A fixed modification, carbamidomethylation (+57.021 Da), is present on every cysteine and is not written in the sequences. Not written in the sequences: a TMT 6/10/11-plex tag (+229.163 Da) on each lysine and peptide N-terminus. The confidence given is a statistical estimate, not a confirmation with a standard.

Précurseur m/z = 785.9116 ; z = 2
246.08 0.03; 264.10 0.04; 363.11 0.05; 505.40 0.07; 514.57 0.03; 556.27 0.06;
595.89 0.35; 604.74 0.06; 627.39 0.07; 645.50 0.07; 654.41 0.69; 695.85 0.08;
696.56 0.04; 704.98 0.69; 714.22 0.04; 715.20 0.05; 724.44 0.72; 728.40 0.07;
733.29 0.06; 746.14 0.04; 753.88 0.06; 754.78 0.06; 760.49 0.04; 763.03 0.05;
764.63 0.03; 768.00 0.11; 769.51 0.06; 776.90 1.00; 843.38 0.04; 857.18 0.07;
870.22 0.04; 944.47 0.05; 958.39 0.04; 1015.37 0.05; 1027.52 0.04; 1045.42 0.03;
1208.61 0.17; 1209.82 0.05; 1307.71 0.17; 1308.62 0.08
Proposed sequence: NVIATETSYVTGS - almost certain
Modifications: only the fixed ones | Chemical formula: C65[13C]4H112N15[15N]O25 | Theoretical neutral mass: 1569.8089 Da | Precursor mass error: -0.2 ppm | Share of listed intensity explained: 37% | Bonds covered: 8 of 12 | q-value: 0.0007 | Taxon: Homo sapiens | Neutral mass: 1569.809 Da | Peptide ends: one end was not made by the enzyme
What each peak is:
ion	m/z
y_3-H2O	246.08
y_3	264.10
y_4	363.11
b_3	556.27
b_4	627.39
y_7	714.22
b_5	728.40
precursor-H2O++	776.90
y_8	843.38
y_9	944.47
b_7	958.39
y_10	1015.37
b_8-H2O	1027.52
b_8	1045.42
b_9	1208.61
b_10	1307.71
b_10 iso1	1308.62

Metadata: The sample material stems from Homo sapiens. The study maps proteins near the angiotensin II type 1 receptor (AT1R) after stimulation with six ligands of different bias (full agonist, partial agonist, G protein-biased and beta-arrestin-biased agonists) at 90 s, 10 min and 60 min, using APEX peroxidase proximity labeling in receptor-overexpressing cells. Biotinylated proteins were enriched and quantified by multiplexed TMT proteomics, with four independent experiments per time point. Protein cleavage by trypsin. The fragments were produced by CID. Fragments were measured at unit resolution, so match them within 0.5 m/z.